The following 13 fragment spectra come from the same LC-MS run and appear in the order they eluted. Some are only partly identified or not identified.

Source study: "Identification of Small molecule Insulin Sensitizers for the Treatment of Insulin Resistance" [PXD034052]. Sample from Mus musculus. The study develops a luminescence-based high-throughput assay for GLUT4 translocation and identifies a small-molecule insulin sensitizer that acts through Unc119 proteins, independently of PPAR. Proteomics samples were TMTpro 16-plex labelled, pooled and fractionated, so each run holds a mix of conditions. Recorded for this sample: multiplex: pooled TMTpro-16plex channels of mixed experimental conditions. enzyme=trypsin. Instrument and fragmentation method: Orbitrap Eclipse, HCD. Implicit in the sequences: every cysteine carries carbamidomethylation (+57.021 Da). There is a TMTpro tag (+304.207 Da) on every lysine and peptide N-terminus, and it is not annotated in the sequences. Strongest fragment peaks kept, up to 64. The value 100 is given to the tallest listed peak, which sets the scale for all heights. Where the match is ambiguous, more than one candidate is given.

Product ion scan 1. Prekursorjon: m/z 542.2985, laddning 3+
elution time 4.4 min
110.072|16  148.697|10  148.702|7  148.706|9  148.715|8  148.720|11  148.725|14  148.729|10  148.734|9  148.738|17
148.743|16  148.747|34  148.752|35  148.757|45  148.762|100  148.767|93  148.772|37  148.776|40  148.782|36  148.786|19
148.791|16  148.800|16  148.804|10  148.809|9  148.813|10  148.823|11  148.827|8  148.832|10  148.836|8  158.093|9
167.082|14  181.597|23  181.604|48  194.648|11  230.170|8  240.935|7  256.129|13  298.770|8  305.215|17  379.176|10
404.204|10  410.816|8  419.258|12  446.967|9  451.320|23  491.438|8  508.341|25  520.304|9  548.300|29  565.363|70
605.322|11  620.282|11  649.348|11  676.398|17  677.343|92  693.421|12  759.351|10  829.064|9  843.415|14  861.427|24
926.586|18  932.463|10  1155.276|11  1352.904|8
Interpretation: NEEPSAQGGK
Estimated probability: 99%
Other possibilities: none
Formula: C56[13C]14H115N15[15N]4O24 | Calculated mass: 1623.8713 Da | Precursor mass error: +1.4 ppm | Backbone bonds with an ion: 8 of 9 | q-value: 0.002
Annotated peaks:
* 256.129 = int(PSA)
* 305.215 = whole tag
* 419.258 = b1
* 451.320 = y1
* 508.341 = y2
* 520.304 = a2
* 548.300 = b2
* 565.363 = y3
* 649.348 = a3
* 676.398 = y4-NH3
* 677.343 = b3
* 693.421 = y4
* 843.415 = b5-H2O
* 861.427 = b5
* 932.463 = b6

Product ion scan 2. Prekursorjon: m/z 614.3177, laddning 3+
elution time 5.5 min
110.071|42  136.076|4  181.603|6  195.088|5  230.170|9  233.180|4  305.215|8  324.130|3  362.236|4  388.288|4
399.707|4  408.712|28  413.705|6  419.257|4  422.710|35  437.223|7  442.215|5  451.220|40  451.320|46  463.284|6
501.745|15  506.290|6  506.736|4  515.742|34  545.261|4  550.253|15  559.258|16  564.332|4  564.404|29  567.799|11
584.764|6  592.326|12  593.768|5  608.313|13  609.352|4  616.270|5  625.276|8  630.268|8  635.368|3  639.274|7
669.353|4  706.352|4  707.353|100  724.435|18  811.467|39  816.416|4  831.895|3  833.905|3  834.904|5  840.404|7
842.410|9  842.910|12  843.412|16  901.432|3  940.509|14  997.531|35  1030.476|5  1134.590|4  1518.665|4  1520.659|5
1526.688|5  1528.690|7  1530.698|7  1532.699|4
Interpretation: SDGFGDFSCLK
Estimated probability: 90%
Other possibilities: none
Formula: C69[13C]14H127N15[15N]4O25S | Calculated mass: 1839.9322 Da | Precursor mass error: -0.5 ppm | Backbone bonds with an ion: 4 of 10 | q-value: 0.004
Annotated peaks:
* 305.215 = whole tag
* 451.320 = y1
* 564.404 = y2
* 608.313 = precursor-H2O^3
* 724.435 = y3
* 811.467 = y4
* 1030.476 = b7

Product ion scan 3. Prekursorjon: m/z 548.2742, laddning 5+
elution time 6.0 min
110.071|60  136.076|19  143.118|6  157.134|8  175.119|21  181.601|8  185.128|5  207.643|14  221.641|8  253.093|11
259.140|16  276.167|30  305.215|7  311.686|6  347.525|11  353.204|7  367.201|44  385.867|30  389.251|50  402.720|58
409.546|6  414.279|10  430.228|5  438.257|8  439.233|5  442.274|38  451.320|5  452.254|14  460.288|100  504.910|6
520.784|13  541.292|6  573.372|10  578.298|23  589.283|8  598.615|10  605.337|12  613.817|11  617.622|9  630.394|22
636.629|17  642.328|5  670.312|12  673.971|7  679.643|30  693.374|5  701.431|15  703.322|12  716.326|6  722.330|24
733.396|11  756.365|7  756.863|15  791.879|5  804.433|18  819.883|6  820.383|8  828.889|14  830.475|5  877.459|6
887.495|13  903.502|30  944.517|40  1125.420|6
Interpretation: HYQAVHDAGNDSGHGGEAGLALTR
Estimated probability: 99%
Other possibilities: none
Formula: C109[13C]7H178N36[15N]2O39 | Calculated mass: 2736.3289 Da | Precursor mass error: +2.1 ppm | Backbone bonds with an ion: 21 of 23 | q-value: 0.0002
Annotated peaks:
* 110.071 = immonium H
* 136.076 = immonium Y
* 157.134 = int(LA-CO)
* 175.119 = y1
* 185.128 = int(LA)
* 221.641 = b1^2
* 253.093 = int(HD)
* 259.140 = y2-NH3
* 276.167 = y2
* 305.215 = whole tag
* 347.525 = b6^3
* 367.201 = b3^2
* 385.867 = b7^3
* 389.251 = y3
* 402.720 = b4^2
* 409.546 = b8^3
* 414.279 = a1
* 442.274 = b1
* 452.254 = b5^2
* 460.288 = y4
* 504.910 = b11^3
* 520.784 = b6^2
* 541.292 = y11^2
* 573.372 = y5
* 578.298 = b7^2
* 598.615 = b14^3
* 605.337 = b2
* 613.817 = b8^2
* 617.622 = b15^3
* 630.394 = y6
* 636.629 = b16^3
* 642.328 = b9^2
* 679.643 = b17^3
* 701.431 = y7
* 703.322 = b18^3
* 722.330 = b19^3
* 733.396 = b3
* 756.365 = y16^2
* 756.863 = b11^2
* 791.879 = y17^2
* 804.433 = b4
* 819.883 = b13-H2O^2
* 820.383 = b13-NH3^2
* 828.889 = b13^2
* 830.475 = y8
* 887.495 = y9
* 903.502 = b5
* 944.517 = y10

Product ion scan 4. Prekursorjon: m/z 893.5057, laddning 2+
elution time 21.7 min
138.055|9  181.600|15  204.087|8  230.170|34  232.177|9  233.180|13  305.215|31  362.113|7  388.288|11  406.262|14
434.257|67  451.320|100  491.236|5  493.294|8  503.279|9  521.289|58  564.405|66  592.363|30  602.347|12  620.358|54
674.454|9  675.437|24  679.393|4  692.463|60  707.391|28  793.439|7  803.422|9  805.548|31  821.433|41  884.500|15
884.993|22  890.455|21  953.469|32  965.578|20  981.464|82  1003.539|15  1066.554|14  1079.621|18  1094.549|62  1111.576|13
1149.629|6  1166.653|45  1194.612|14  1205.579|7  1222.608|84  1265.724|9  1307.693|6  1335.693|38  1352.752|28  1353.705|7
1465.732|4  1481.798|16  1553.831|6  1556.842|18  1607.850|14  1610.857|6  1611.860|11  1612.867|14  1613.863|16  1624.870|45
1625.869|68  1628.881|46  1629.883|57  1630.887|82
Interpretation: ESVSNCIQLK
Estimated probability: 99%
Other possibilities: none
Formula: C64[13C]14H134N16[15N]4O24S | Calculated mass: 1784.9952 Da | Precursor mass error: +0.9 ppm | Backbone bonds with an ion: 9 of 9 | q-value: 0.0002
Annotated peaks:
* 305.215 = whole tag
* 362.113 = int(SNC)
* 406.262 = a1
* 434.257 = b1
* 451.320 = y1
* 493.294 = a2
* 503.279 = b2-H2O
* 521.289 = b2
* 564.405 = y2
* 592.363 = a3
* 602.347 = b3-H2O
* 620.358 = b3
* 674.454 = y3-H2O
* 675.437 = y3-NH3
* 679.393 = a4
* 692.463 = y3
* 707.391 = b4
* 793.439 = a5
* 803.422 = b5-H2O
* 805.548 = y4
* 821.433 = b5
* 884.500 = precursor-H2O^2
* 884.993 = precursor-NH3^2
* 953.469 = a6
* 965.578 = y5
* 981.464 = b6
* 1066.554 = a7
* 1079.621 = y6
* 1094.549 = b7
* 1149.629 = y7-NH3
* 1166.653 = y7
* 1194.612 = a8
* 1205.579 = b8-NH3
* 1222.608 = b8
* 1265.724 = y8
* 1307.693 = a9
* 1335.693 = b9
* 1352.752 = y9

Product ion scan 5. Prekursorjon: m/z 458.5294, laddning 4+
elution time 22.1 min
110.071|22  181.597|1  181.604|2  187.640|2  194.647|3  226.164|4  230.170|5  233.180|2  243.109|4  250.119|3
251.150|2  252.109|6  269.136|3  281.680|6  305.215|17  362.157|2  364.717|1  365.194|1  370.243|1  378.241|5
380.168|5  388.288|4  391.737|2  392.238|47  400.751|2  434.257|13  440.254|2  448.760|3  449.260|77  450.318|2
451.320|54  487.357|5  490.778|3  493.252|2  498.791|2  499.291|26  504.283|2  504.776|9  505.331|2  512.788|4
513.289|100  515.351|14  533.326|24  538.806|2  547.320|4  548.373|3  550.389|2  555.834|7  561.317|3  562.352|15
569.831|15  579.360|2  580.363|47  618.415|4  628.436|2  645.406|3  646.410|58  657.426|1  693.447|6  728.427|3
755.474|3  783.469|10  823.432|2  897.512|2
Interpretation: EVIHNQLLEK
Estimated probability: 99%
Other possibilities: none
Formula: C70[13C]14H141N17[15N]4O23 | Calculated mass: 1830.0860 Da | Precursor mass error: +1.3 ppm | Backbone bonds with an ion: 9 of 9 | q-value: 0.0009
Annotated peaks:
* 110.071 = immonium H
* 226.164 = y1^2
* 243.109 = int(NQ)
* 251.150 = int(IH)
* 252.109 = int(HN)
* 281.680 = y2-H2O^2
* 305.215 = whole tag
* 365.194 = int(IHN)
* 380.168 = int(HNQ)
* 392.238 = b4^2
* 434.257 = b1
* 440.254 = b5-H2O^2
* 449.260 = b5^2
* 451.320 = y1
* 493.252 = int(IHNQ)
* 504.283 = b6-H2O^2
* 504.776 = b6-NH3^2
* 505.331 = a2
* 513.289 = b6^2
* 533.326 = b2
* 561.317 = b7-NH3^2
* 562.352 = y2-H2O
* 569.831 = b7^2
* 580.363 = y2
* 618.415 = a3
* 646.410 = b3
* 693.447 = y3
* 755.474 = a4
* 783.469 = b4
* 897.512 = b5

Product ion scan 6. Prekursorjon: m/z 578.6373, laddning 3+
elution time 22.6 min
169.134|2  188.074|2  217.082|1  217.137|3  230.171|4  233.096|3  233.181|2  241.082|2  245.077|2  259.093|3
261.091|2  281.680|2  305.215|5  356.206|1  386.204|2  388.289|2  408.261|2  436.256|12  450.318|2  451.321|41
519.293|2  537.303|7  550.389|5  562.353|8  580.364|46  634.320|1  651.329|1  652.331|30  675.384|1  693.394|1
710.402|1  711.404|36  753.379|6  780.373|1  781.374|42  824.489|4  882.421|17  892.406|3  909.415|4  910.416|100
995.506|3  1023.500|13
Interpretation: MTDEEIMEK
Estimated probability: 99%
Other possibilities: none
Formula: C61[13C]14H126N12[15N]4O25S2 | Calculated mass: 1732.8873 Da | Precursor mass error: +1.6 ppm | Backbone bonds with an ion: 8 of 8 | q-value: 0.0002
Annotated peaks:
* 217.082 = int(TD)
* 233.096 = int(ME-CO)
* 241.082 = int(EE-H2O)
* 245.077 = int(DE)
* 259.093 = int(EE)
* 261.091 = int(ME)
* 281.680 = y2-H2O^2
* 305.215 = whole tag
* 356.206 = y3^2
* 408.261 = a1
* 436.256 = b1
* 451.321 = y1
* 519.293 = b2-H2O
* 537.303 = b2
* 562.353 = y2-H2O
* 580.364 = y2
* 634.320 = b3-H2O
* 652.331 = b3
* 693.394 = y3-H2O
* 711.404 = y3
* 753.379 = a4
* 781.374 = b4
* 824.489 = y4
* 882.421 = a5
* 892.406 = b5-H2O
* 910.416 = b5
* 995.506 = a6
* 1023.500 = b6

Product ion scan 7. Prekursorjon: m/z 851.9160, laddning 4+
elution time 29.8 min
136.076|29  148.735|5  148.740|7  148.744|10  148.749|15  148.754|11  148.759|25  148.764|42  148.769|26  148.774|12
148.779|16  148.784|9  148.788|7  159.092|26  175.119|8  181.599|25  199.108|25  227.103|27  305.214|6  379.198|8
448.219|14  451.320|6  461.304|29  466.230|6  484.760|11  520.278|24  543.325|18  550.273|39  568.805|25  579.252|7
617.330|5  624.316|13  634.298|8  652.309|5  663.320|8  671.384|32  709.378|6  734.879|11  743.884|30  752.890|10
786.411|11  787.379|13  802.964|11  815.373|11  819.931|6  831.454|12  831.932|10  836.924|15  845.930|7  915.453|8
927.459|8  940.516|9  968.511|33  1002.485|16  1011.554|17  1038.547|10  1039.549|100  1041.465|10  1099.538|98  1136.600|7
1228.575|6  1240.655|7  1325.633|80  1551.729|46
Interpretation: GVPGSEHAPPPSSWYPEPEPSEDQPSALR
Estimated probability: 99%
Other possibilities: none
Formula: C145[13C]7H223N37[15N]2O50 | Calculated mass: 3403.6282 Da | Precursor mass error: +2.0 ppm | Backbone bonds with an ion: 19 of 28 | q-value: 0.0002
Annotated peaks:
* 136.076 = immonium Y
* 159.092 = immonium W
* 175.119 = y1
* 199.108 = int(PE-CO)
* 227.103 = int(PE)
* 305.214 = whole tag
* 379.198 = int(PPPS)
* 461.304 = b2
* 466.230 = int(PPPSS)
* 484.760 = b7^2
* 520.278 = b8^2
* 543.325 = y5
* 550.273 = y10^2
* 568.805 = b9^2
* 579.252 = int(PGSEHA)
* 617.330 = b10^2
* 652.309 = int(PPPSSW)
* 663.320 = y12^2
* 671.384 = y6
* 709.378 = b12^2
* 743.884 = b13-H2O^2
* 752.890 = b13^2
* 786.411 = y7
* 831.454 = b6
* 836.924 = b14-H2O^2
* 845.930 = b14^2
* 915.453 = y8
* 927.459 = b15^2
* 940.516 = a7
* 968.511 = b7
* 1002.485 = y9
* 1011.554 = a8
* 1039.549 = b8
* 1099.538 = y10
* 1136.600 = b9
* 1228.575 = y11
* 1325.633 = y12
* 1551.729 = y14

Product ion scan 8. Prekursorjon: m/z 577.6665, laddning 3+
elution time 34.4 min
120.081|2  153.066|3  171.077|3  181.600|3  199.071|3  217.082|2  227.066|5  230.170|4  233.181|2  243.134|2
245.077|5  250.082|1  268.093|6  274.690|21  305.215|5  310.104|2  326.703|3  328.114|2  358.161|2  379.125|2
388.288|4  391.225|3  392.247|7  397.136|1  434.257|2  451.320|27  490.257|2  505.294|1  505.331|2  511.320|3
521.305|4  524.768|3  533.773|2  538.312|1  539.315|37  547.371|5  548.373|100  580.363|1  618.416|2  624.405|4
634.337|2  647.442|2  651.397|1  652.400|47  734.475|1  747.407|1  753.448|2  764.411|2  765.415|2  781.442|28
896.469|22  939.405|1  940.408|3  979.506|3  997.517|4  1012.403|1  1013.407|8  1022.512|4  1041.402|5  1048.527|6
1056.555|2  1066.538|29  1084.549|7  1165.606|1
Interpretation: SFLEDTSVPK
Estimated probability: 99%
Other possibilities: none
Formula: C66[13C]14H129N13[15N]4O24 | Calculated mass: 1729.9747 Da | Precursor mass error: +1.7 ppm | Backbone bonds with an ion: 9 of 9 | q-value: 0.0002
Annotated peaks:
* 120.081 = immonium F
* 199.071 = int(DT-H2O)
* 217.082 = int(DT)
* 227.066 = int(ED-H2O)
* 243.134 = int(LE)
* 245.077 = int(ED)
* 274.690 = y2^2
* 305.215 = whole tag
* 358.161 = int(LED)
* 392.247 = b1
* 451.320 = y1
* 511.320 = a2
* 521.305 = b2-H2O
* 539.315 = b2
* 548.373 = y2
* 624.405 = a3
* 647.442 = y3
* 652.400 = b3
* 734.475 = y4
* 753.448 = a4
* 781.442 = b4
* 896.469 = b5
* 979.506 = b6-H2O
* 997.517 = b6
* 1056.555 = a7
* 1066.538 = b7-H2O
* 1084.549 = b7
* 1165.606 = b8-H2O

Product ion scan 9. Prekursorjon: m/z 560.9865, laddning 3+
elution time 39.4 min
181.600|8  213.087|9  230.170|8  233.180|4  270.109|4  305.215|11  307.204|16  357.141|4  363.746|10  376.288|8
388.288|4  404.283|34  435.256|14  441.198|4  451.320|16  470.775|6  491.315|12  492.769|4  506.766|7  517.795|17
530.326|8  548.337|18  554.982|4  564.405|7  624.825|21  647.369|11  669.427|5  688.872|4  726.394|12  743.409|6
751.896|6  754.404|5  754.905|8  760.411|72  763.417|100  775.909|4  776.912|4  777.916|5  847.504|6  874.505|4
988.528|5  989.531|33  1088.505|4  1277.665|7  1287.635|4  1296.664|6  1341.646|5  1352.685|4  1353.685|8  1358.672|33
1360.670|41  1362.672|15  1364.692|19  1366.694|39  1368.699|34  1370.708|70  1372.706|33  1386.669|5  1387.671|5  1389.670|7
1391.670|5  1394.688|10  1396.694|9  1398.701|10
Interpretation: VQDTFTYAK
Estimated probability: 70%
Other possibilities: something unlisted, 30%
Annotated peaks:
* 305.215 = whole tag
* 376.288 = a1
* 404.283 = b1
* 451.320 = y1
* 517.795 = y6^2
* 554.982 = precursor-H2O^3
* 647.369 = b3
* 1277.665 = y8

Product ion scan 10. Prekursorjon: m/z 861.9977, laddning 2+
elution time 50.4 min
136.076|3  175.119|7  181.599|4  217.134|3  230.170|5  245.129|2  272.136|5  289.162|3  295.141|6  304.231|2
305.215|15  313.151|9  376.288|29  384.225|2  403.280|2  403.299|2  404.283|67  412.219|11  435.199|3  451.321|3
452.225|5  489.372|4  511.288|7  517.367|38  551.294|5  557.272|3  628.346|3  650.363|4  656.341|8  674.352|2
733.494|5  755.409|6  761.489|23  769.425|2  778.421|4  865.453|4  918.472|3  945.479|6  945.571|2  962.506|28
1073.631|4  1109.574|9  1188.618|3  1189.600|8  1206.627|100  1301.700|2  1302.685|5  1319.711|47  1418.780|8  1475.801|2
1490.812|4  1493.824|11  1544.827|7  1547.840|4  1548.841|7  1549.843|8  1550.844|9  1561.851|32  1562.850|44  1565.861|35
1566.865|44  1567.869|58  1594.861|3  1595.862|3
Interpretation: VLPFPSQVVYNR
Estimated probability: 99%
Other possibilities: none
Formula: C75[13C]7H128N18[15N]2O20 | Calculated mass: 1721.9789 Da | Precursor mass error: +1.1 ppm | Backbone bonds with an ion: 11 of 11 | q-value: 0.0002
Annotated peaks:
* 136.076 = immonium Y
* 175.119 = y1
* 217.134 = int(PF-CO)
* 245.129 = int(PF)
* 272.136 = y2-NH3
* 289.162 = y2
* 295.141 = int(PSQ-H2O)
* 305.215 = whole tag
* 313.151 = int(PSQ)
* 376.288 = a1
* 404.283 = b1
* 412.219 = int(PSQV)
* 435.199 = y3-NH3
* 452.225 = y3
* 489.372 = a2
* 511.288 = int(PSQVV)
* 517.367 = b2
* 551.294 = y4
* 557.272 = int(PFPSQ)
* 650.363 = y5
* 656.341 = int(PFPSQV)
* 674.352 = int(PSQVVY)
* 733.494 = a4
* 761.489 = b4
* 778.421 = y6
* 865.453 = y7
* 945.479 = y8-NH3
* 945.571 = b6
* 962.506 = y8
* 1073.631 = b7
* 1109.574 = y9
* 1188.618 = y10-H2O
* 1189.600 = y10-NH3
* 1206.627 = y10
* 1301.700 = y11-H2O
* 1302.685 = y11-NH3
* 1319.711 = y11

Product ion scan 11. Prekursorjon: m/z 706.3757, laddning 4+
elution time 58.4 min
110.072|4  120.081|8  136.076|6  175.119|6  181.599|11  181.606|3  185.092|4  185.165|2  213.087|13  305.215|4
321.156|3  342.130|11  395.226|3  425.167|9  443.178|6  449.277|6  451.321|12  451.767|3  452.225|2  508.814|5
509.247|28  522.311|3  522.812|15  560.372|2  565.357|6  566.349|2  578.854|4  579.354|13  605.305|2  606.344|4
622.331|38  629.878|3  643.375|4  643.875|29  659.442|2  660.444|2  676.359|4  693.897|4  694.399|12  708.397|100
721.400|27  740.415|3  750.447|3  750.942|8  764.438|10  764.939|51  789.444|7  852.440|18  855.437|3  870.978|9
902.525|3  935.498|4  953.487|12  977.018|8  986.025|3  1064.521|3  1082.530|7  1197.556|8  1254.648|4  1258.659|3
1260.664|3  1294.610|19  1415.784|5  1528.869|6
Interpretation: KCFIEEIPDETMVIGNYR
Estimated probability: 99%
Other possibilities: none
Formula: C113[13C]14H202N26[15N]4O37S2 | Calculated mass: 2821.4640 Da | Precursor mass error: +3.4 ppm | Backbone bonds with an ion: 15 of 17 | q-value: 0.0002
Annotated peaks:
* 120.081 = immonium F
* 136.076 = immonium Y
* 175.119 = y1
* 185.092 = int(PD-CO)
* 213.087 = int(PD)
* 305.215 = whole tag
* 321.156 = y2-NH3
* 342.130 = int(PDE)
* 443.178 = int(PDET)
* 449.277 = b2^2
* 452.225 = y3
* 509.247 = y4
* 522.812 = b3^2
* 579.354 = b4^2
* 605.305 = y5-NH3
* 622.331 = y5
* 643.875 = b5^2
* 708.397 = b6^2
* 721.400 = y6
* 764.939 = b7^2
* 852.440 = y7
* 870.978 = b9^2
* 935.498 = b10^2
* 953.487 = y8
* 977.018 = b11-H2O^2
* 986.025 = b11^2
* 1064.521 = y9-H2O
* 1082.530 = y9
* 1197.556 = y10
* 1294.610 = y11
* 1415.784 = b6
* 1528.869 = b7

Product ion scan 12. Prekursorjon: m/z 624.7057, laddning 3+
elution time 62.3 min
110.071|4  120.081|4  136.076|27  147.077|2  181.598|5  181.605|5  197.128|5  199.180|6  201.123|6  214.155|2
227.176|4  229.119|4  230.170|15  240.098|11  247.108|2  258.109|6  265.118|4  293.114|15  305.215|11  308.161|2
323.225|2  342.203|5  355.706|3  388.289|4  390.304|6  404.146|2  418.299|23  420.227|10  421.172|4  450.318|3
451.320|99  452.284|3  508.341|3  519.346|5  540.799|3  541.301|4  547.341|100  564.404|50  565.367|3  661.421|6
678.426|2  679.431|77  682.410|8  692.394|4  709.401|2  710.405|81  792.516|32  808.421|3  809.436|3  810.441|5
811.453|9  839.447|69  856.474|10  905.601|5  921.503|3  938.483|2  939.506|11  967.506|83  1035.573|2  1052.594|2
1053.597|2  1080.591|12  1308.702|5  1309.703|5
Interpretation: LEYEQLLDIK
Estimated probability: 99%
Other possibilities: none
Formula: C74[13C]14H144N14[15N]4O25 | Calculated mass: 1871.0901 Da | Precursor mass error: +2.8 ppm | Backbone bonds with an ion: 9 of 9 | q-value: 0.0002
Annotated peaks:
* 136.076 = immonium Y
* 199.180 = int(LL-CO)
* 201.123 = int(LD-CO)
* 227.176 = int(LL)
* 229.119 = int(LD)
* 240.098 = int(EQ-H2O)
* 258.109 = int(EQ)
* 265.118 = int(EY-CO)
* 293.114 = int(EY)
* 305.215 = whole tag
* 342.203 = int(LLD)
* 390.304 = a1
* 418.299 = b1
* 421.172 = int(YEQ)
* 451.320 = y1
* 519.346 = a2
* 547.341 = b2
* 564.404 = y2
* 661.421 = y3-H2O
* 679.431 = y3
* 682.410 = a3
* 692.394 = b3-H2O
* 710.405 = b3
* 792.516 = y4
* 811.453 = a4
* 839.447 = b4
* 905.601 = y5
* 939.506 = a5
* 967.506 = b5
* 1052.594 = a6
* 1053.597 = a6+i
* 1080.591 = b6
* 1308.702 = b8
* 1309.703 = b8+i

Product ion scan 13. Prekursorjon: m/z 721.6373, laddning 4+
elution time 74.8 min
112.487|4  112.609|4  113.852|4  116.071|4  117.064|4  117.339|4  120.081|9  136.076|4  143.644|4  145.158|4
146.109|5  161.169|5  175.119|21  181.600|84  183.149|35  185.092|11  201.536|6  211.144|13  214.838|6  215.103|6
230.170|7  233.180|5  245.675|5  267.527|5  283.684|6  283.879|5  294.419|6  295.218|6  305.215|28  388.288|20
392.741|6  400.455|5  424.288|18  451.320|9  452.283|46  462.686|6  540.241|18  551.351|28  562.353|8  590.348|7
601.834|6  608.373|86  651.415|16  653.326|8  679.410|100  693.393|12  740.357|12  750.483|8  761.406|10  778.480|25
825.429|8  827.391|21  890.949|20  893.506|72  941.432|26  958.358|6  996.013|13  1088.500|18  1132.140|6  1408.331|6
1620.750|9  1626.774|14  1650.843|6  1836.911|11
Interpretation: FVGAVDPIMEKFNSSISYDR
Estimated probability: 99%
Other possibilities: none
Formula: C118[13C]14H205N27[15N]4O38S | Calculated mass: 2882.5134 Da | Precursor mass error: +2.3 ppm | Backbone bonds with an ion: 15 of 19 | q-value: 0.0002
Annotated peaks:
* 120.081 = immonium F
* 136.076 = immonium Y
* 175.119 = y1
* 183.149 = int(PI-CO)
* 211.144 = int(PI)
* 215.103 = int(VD)
* 305.215 = whole tag
* 424.288 = a1
* 452.283 = b1
* 540.241 = y4
* 551.351 = b2
* 562.353 = int(EK)
* 608.373 = b3
* 651.415 = a4
* 653.326 = y5
* 679.410 = b4
* 693.393 = int(MEK)
* 740.357 = y6
* 750.483 = a5
* 778.480 = b5
* 825.429 = y11^2
* 827.391 = y7
* 890.949 = y12^2
* 893.506 = b6
* 941.432 = y8
* 996.013 = y14^2
* 1088.500 = y9